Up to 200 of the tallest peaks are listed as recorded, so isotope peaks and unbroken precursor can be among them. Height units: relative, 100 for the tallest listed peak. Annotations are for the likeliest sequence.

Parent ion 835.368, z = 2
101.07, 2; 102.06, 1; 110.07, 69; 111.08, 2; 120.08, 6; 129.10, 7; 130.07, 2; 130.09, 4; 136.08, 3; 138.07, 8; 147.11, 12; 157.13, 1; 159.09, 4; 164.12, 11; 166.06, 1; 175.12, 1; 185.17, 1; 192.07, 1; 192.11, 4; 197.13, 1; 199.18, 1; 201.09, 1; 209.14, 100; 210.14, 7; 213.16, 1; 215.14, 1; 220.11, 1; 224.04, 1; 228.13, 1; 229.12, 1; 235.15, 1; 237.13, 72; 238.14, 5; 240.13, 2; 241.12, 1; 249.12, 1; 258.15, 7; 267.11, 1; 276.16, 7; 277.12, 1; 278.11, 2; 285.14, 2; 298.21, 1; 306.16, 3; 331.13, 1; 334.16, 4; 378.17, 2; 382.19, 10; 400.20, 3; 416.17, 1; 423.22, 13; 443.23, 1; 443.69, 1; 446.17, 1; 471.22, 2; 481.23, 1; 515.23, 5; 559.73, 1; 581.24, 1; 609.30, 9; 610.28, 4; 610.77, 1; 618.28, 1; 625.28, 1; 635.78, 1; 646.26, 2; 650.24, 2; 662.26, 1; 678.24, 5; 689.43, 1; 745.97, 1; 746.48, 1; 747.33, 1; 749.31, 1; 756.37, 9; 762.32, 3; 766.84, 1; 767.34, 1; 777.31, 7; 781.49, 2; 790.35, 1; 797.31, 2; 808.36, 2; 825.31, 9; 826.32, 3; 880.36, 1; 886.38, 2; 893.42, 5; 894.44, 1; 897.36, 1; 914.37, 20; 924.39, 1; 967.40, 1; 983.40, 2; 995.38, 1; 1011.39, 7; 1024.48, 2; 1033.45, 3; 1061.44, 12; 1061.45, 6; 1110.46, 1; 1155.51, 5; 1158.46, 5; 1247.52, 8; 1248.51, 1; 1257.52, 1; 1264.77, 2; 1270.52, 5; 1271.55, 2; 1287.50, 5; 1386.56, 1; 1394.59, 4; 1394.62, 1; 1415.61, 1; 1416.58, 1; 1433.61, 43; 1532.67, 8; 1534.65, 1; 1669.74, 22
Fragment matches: 147.11 is y1 +K, 276.16 is y2 +E, 423.22 is y3 +F, 609.30 is y4 +W, 756.37 is y5 +F, 1024.48 is y7 +MH, 1155.51 is y8 +M, 635.78 is y9^2 +D, 1433.61 is y10 +Y, 1532.67 is y11 +V, 766.84 is y11^2, 237.13 is b2 +HV, 400.20 is b3 +Y, 646.26 is b5 +DM, 777.31 is b6 +M, 914.37 is b7 +H, 1061.44 is b8 +F, 1247.52 is b9 +W, 1394.59 is b10 +F, 762.32 is b11^2 +E, 129.10 is y1-H2O, 130.09 is y1-NH3, 258.15 is y2-H2O, 1416.58 is y10-NH3, 382.19 is b3-H2O, 209.14 is a2, 749.31 is a6, 886.38 is a7, 1033.45 is a8, 1669.74 is precursor, 249.12 is internal FE-CO, 277.12 is internal FE, 285.14 is internal HF, 306.16 is internal FW-CO, 334.16 is internal FW, 378.17 is internal VYD, 471.22 is internal HFW, 481.23 is internal FWF, 618.28 is internal HFWF, 102.06 is imm E, 110.07 is imm H, 120.08 is imm F, 136.08 is imm Y, 159.09 is imm W, 111.08 is imm H+i, 210.14 is a2+i, 238.14 is b2+i
Putative IDs:
#1 HVYDMMHFWFEK - firm
PTMs: none
Molecular formula: C80H104N18O18S2
Calculated monoisotopic mass: 1668.7217 Da
Matched intensity: 78%
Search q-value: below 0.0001
Measured neutral mass: 1668.721 Da

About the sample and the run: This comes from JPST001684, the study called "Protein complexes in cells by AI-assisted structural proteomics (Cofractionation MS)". Sample organism: Bacillus subtilis subsp. subtilis str. 168. Conditions of this sample: strain: 168. The digestion used trypsin. The mass spectrometer used for acquisition was Q Exactive.